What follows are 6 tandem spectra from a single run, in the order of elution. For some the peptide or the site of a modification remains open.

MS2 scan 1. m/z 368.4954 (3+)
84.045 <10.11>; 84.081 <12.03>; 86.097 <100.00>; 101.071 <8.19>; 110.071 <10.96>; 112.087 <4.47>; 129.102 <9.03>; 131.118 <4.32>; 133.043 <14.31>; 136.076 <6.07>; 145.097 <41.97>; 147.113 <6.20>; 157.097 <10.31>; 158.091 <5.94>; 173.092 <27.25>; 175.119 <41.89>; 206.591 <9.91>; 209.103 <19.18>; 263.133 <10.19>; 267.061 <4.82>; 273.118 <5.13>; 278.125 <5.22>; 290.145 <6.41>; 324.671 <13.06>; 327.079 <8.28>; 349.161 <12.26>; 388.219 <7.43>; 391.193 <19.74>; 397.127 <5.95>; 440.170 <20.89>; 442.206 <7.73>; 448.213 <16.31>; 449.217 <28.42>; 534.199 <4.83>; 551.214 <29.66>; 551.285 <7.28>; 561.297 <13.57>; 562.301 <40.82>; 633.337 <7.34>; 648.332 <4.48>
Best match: AHC(+57.02)AIC(+57.02)TDR
Certainty: 99%
Modified residues: carbamidomethylation on C3 and carbamidomethylation on C6
Chemical formula: C42H70N16O15S2
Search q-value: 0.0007
Protein: Protein kinase C iota type (Prkci, Q62074)
Protein positions: 152-160
Peak labels: y1 175.119 | y2 290.145 | y3 391.193 | b2 209.103 | b4 440.170 | y1-NH3 158.091 | y2-NH3 273.118 | y4-NH3 534.199 | imm. L/I 86.097 | imm. H 110.071 | imm. R-NH3 112.087 | imm. C(cam) 133.043

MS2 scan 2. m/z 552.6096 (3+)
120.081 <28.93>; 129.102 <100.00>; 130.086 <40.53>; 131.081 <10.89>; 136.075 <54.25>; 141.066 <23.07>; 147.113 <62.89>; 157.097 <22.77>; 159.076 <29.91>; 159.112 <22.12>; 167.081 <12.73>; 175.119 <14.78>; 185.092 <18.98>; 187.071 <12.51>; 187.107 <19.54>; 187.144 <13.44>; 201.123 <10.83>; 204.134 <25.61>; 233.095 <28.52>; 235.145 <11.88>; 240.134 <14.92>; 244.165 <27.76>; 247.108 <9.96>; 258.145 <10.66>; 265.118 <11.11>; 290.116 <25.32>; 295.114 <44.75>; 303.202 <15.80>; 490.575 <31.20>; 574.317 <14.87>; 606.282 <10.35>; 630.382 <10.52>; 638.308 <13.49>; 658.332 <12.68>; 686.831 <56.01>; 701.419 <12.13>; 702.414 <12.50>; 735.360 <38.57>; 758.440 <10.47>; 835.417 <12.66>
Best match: VSPPEDEEAKNLAEK
Certainty: 90%
Modified residues: none
Chemical formula: C70H114N18O28
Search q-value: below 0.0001
Protein: SURP and G-patch domain-containing protein 1 (Sugp1, Q8CH02)
Protein positions: 251-265
Peak labels: y1 147.113 | y5 574.317 | y6 702.414 | y11 2+ 638.308 | y12 2+ 686.831 | y13 2+ 735.360 | y13 3+ 490.575 | b2 187.107 | y1-H2O 129.102 | y1-NH3 130.086 | y2-H2O 258.145 | a2 159.112

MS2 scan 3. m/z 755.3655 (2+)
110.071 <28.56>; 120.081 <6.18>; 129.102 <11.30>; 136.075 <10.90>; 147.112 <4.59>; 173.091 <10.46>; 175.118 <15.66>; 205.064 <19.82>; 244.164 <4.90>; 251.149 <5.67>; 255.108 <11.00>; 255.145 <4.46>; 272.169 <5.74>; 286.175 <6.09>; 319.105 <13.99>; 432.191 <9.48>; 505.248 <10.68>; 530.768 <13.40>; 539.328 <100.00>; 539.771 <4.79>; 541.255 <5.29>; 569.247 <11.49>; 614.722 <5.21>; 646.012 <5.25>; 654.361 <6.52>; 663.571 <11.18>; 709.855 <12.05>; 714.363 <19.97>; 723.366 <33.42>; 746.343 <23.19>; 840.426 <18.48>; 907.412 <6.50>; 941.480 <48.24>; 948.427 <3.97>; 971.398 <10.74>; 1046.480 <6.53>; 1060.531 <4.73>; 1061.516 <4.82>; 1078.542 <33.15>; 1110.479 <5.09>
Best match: M(+15.99)GNLHTWDGPLPR
Certainty: 99%
Modified residues: oxidation on M1
Chemical formula: C66H100N20O19S
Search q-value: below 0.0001
Protein: Alpha-N-acetylglucosaminidase (Naglu, O88325)
Protein positions: 202-214
Peak labels: y1 175.118 | y2 272.169 | y5 539.328 | y6 654.361 | y7 840.426 | y8 941.480 | y9 1078.542 | y9 2+ 539.771 | b2 205.064 | b3 319.105 | b4 432.191 | b5 569.247 | b8 971.398 | y2-NH3 255.145 | y9-H2O 1060.531 | y9-NH3 1061.516 | y9-H2O 2+ 530.768 | b3-CH4SO 255.108 | b5-CH4SO 505.248 | a5 541.255 | precursor-CH4SO 2+ 723.366 | int. LH 251.149 | imm. H 110.071

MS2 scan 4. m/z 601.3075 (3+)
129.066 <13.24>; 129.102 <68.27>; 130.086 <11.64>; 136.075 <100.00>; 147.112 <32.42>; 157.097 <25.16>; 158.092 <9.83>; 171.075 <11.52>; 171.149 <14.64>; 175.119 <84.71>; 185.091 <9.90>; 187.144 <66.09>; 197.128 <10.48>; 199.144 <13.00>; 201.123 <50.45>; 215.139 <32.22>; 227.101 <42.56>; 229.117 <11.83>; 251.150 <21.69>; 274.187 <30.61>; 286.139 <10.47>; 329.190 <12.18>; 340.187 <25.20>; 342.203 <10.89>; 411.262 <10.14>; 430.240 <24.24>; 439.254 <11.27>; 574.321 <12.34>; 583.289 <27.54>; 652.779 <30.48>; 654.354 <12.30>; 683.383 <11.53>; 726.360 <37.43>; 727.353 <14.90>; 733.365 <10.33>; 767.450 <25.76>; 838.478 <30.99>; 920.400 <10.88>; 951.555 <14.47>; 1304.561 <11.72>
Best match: ESYNTQQLALEQLHK
Certainty: 90%
Modified residues: none
Chemical formula: C78H124N22O27
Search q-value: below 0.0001
Peak labels: y1 147.112 | y5 654.354 | y6 767.450 | y7 838.478 | y8 951.555 | y1-H2O 129.102 | y1-NH3 130.086 | imm. Y 136.075

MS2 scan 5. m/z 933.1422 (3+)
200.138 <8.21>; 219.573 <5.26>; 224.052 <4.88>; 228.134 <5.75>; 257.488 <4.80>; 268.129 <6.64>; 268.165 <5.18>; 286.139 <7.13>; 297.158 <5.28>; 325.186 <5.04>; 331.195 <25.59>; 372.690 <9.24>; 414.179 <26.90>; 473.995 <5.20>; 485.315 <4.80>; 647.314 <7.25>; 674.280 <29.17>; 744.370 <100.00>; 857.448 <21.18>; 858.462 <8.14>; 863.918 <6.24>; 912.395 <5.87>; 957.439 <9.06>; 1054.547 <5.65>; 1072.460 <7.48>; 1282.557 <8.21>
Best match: WLEDLM(+15.99)ELSPTRPLWVAPTFSHR
Certainty: 60%
Not ruled out: TLPSTWSDPSVNISLDNLLPGMQPSK (confidence 15%)
More than one peptide fits the precursor and some of the fragments.
Peak labels for the leading candidate: y5 647.314 | y6 744.370 | y6 2+ 372.690 | int. SPT-H2O 268.129 | int. VAP 268.165 | int. SPT 286.139

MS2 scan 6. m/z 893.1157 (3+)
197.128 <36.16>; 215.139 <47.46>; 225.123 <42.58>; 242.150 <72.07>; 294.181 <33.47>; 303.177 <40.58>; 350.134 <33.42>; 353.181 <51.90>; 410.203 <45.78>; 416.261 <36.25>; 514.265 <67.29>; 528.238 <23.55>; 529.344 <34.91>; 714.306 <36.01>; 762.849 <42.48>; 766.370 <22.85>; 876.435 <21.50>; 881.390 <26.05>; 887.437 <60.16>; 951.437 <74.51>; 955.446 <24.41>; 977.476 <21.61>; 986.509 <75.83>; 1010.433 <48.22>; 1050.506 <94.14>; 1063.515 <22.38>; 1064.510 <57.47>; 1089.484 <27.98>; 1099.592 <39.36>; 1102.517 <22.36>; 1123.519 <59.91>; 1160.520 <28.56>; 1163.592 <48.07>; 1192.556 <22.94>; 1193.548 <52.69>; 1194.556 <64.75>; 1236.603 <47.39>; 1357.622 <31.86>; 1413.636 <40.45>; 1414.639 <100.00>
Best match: IQPSSQQADFLDALIVC(+57.02)M(+15.99)DLIQR
Certainty: 90%
Modified residues: carbamidomethylation on C17 and oxidation on M18
Chemical formula: C115H189N31O38S2
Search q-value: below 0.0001
Protein: X-ray repair cross-complementing protein 5 (Xrcc5, P27641)
Protein positions: 98-120
Peak labels: y2 303.177 | y3 416.261 | y4 529.344 | y7 951.437 | y8 1050.506 | y9 1163.592 | b2 242.150 | b9 955.446 | b10 1102.517 | y8-CH4SO 986.509 | y9-CH4SO 1099.592 | b2-NH3 225.123 | precursor-NH3 3+ 887.437 | int. PSSQQ 528.238

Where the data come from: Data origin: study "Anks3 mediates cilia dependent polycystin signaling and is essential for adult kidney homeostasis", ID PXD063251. This one is from Mus musculus. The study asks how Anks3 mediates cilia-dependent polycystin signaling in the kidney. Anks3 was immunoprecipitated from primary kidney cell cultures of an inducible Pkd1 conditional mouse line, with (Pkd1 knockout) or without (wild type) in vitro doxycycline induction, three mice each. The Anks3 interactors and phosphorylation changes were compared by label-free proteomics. Conditions of this sample: strain: Pkd1 flox/flox; Pax8rtTA; TetOCre; material: primary kidney cell culture; extract: anti-Anks3 immunoprecipitate, 75 kDa gel band. Proteins were digested with trypsin. Acquired on Q Exactive Plus.